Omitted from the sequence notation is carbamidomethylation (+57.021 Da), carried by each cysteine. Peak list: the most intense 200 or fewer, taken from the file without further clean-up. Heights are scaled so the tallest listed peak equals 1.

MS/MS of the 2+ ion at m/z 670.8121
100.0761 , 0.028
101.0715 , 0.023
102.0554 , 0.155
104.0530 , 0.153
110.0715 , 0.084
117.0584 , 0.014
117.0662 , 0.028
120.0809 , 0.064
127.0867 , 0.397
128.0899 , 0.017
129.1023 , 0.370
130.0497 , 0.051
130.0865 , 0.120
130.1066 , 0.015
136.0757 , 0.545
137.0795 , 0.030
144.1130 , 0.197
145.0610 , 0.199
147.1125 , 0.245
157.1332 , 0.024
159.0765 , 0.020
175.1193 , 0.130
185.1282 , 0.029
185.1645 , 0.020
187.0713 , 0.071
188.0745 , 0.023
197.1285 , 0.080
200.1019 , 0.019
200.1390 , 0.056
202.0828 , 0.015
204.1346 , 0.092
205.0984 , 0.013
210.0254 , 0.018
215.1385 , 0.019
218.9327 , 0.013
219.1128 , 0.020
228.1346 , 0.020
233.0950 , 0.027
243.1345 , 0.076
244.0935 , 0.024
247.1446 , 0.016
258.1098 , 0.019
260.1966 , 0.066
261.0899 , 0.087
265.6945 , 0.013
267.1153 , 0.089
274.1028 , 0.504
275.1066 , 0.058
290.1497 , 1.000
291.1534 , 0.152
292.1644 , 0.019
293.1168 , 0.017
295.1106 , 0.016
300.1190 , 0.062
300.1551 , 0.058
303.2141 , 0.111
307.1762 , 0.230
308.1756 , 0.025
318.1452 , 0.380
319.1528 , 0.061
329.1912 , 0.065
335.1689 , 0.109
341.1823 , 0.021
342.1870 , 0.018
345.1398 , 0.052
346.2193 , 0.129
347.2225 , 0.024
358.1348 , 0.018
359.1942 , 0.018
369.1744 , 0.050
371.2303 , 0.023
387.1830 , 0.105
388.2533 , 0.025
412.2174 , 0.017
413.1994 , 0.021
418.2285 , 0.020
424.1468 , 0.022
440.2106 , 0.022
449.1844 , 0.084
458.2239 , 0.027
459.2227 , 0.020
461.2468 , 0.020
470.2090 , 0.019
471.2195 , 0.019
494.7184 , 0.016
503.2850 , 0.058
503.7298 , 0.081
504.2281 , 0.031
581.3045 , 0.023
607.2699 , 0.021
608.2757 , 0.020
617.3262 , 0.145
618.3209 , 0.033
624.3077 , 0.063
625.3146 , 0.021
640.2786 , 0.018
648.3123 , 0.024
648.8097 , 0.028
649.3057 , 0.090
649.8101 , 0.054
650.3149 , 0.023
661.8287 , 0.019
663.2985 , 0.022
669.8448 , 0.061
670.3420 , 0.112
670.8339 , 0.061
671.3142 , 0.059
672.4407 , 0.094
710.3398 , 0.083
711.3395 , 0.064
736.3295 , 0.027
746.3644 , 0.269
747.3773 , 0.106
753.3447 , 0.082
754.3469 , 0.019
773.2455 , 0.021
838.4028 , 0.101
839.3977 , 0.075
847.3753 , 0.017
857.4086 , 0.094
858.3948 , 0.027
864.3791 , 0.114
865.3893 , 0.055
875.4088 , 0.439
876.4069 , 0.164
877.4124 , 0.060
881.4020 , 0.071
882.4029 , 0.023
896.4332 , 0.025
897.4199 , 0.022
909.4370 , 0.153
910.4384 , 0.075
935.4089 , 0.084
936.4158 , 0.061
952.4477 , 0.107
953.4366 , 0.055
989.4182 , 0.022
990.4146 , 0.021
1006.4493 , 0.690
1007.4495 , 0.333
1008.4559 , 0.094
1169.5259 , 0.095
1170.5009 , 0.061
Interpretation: (carb)-KYMEENDQLK
Probability correct: 0.85
Alternative assignments: K(carb)YMEENDQLK (prob. 0.15)
Monoisotopic mass: 1339.6078 Da; Matched intensity: 44%; Bond coverage: 9 of 9; From protein: B-cell receptor-associated protein 31 (BCAP31, P51572); Location: 149-158; Taxon: Homo sapiens
Peaks accounted for for the leading candidate: 147.1125: y1, 260.1966: y2, 388.2533: y3, 503.2850: y4, 617.3262: y5, 746.3644: y6, 875.4088: y7, 1006.4493: y8, 503.7298: y8(2+), 1169.5259: y9, 335.1689: b2, 129.1023: y1-H2O, 130.0865: y1-NH3, 371.2303: y3-NH3, 300.1551: y5-H2O(2+), 857.4086: y7-H2O, 858.3948: y7-NH3, 989.4182: y8-NH3, 494.7184: y8-H2O(2+), 318.1452: b2-NH3, 449.1844: b3-NH3, 144.1130: a1, 307.1762: a2, 358.1348: internal NDQ, 471.2195: internal NDQL, 101.0715: imm. Q, 102.0554: imm. E, 104.0530: imm. M, 136.0757: imm. Y, 130.1066: y1-H2O M+1, 137.0795: imm. Y M+1, 504.2281: y8(2+) M+1, 876.4069: y7 M+1, 877.4124: y7 M+2, 990.4146: y8-NH3 M+1, 1007.4495: y8 M+1, 1008.4559: y8 M+2

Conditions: Sample origin: Homo sapiens. Conditions of this sample: strain: LoVo. Digestion protease: trypsin. Spectra were acquired by HCD fragmentation.